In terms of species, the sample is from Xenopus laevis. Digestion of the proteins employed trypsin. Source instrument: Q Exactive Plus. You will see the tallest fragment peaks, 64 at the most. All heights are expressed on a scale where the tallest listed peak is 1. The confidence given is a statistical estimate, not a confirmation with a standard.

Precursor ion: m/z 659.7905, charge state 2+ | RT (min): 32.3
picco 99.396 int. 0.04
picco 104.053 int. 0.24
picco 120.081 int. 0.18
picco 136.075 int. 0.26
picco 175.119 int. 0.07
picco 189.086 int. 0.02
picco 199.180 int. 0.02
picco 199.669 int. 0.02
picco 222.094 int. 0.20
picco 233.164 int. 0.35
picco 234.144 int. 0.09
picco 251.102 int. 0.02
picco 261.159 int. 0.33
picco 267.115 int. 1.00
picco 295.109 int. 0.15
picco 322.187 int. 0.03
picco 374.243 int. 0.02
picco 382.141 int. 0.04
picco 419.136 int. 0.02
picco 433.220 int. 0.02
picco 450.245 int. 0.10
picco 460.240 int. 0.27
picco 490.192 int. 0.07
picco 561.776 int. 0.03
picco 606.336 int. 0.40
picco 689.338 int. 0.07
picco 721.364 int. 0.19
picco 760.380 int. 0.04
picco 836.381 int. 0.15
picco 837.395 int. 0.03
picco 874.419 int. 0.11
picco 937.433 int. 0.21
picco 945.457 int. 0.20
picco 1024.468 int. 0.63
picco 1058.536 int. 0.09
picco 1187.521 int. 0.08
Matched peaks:
175.119  y1 +R
322.187  y2 +F
450.245  y3 +Q
606.336  y5 +GV
721.364  y6 +D
836.381  y7 +D
937.433  y8 +T
1024.468  y9 +S
1187.521  y10 +Y
295.109  b2 +MY
382.141  b3 +S
433.220  y3-17
267.115  a2
189.086  internal ST
251.102  internal YS
104.053  immonium M
120.081  immonium F
136.075  immonium Y
Matches:
  MYSTDDGVQFR, probability 0.99
PTMs: none | Formula: C56H83N15O20S | Precursor mass error: +0.4 ppm | Matched intensity: 65% | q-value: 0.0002 | Precursor neutral mass: 1317.566 Da | Order taken from the database: G7-V8
Likely interfering peptide: FLIANATQPESK, charge 2, m/z 659.85; its peaks: y2 234.144, b2 261.159, b3 374.243, y4 460.240, y7 760.380, y8 874.419, y9 945.457